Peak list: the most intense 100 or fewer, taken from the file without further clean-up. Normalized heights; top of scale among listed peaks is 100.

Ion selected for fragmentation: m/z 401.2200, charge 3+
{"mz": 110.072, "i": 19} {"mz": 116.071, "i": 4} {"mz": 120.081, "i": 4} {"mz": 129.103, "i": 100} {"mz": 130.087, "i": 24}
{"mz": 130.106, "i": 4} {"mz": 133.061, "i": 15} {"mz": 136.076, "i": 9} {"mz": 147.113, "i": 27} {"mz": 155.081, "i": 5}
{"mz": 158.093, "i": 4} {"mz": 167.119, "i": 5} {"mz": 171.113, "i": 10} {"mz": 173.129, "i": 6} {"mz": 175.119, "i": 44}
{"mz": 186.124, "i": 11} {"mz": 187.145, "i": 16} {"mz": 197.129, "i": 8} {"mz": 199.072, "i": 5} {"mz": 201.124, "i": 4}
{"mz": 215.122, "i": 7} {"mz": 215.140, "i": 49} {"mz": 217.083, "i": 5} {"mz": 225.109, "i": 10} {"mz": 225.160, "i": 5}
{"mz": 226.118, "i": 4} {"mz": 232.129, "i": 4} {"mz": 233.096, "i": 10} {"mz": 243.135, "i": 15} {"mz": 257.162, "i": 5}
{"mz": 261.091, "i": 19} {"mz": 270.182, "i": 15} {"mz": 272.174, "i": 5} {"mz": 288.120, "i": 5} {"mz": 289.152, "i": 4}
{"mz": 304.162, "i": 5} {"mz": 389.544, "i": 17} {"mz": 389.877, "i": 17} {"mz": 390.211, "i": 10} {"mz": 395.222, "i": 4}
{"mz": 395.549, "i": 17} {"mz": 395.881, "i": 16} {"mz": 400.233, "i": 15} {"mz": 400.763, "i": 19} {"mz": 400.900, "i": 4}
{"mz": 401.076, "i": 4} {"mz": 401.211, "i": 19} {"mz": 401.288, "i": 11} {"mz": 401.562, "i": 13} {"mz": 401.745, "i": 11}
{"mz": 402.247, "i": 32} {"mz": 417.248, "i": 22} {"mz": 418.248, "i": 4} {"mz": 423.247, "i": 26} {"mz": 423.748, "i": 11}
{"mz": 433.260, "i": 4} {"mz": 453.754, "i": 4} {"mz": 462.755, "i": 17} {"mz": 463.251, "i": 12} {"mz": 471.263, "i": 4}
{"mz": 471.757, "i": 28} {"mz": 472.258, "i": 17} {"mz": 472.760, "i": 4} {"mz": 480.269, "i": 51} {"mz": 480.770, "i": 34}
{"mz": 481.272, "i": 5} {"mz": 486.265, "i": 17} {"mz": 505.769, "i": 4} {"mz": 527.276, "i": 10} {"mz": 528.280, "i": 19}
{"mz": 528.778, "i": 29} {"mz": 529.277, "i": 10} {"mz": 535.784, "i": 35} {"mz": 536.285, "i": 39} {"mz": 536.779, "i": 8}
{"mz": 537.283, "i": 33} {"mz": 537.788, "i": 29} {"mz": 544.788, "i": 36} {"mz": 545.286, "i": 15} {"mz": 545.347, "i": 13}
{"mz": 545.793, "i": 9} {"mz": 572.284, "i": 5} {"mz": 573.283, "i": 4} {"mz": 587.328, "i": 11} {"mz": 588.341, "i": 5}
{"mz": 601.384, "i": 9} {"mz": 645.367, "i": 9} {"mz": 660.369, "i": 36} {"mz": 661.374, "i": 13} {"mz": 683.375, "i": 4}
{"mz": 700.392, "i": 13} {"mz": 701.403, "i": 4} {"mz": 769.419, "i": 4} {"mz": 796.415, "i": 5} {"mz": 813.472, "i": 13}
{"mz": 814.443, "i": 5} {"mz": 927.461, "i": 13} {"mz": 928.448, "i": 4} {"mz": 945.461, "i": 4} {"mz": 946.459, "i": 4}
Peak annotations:
- y1+, 175.119
- y2+, 304.162
- y3+, 417.248
- y4+, 545.347
- y5+, 660.369
- y7++, 423.247
- y8++, 480.269
- y9++, 544.788
- b2+, 243.135
- y1-NH3+, 158.093
- y8-H2O++, 471.263
- y8-NH3++, 471.757
- y9-H2O++, 535.784
- b9-NH3++, 505.769
- a2+, 215.140
- parent-H2O+++, 395.222
- parent-NH3+++, 395.549
- parent-NH3+++ isotope, 395.881
- y3+ isotope, 418.248
- y7++ isotope, 423.748
- y8-NH3++ isotope, 472.258
- y8-NH3++ 2nd isotope, 472.760
- y8++ isotope, 480.770
- y8++ 2nd isotope, 481.272
- y9-H2O++ isotope, 536.285
- y9++ isotope, 545.286
- y9++ 2nd isotope, 545.793
- y5+ isotope, 661.374
Proposed sequence: LENGKDKLER [0.90]
Error: -6.7 ppm
Bonds covered: 8 of 9
Precursor neutral mass: 1200.638 Da

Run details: The sample was obtained from Homo sapiens. Acquired with HCD fragmentation.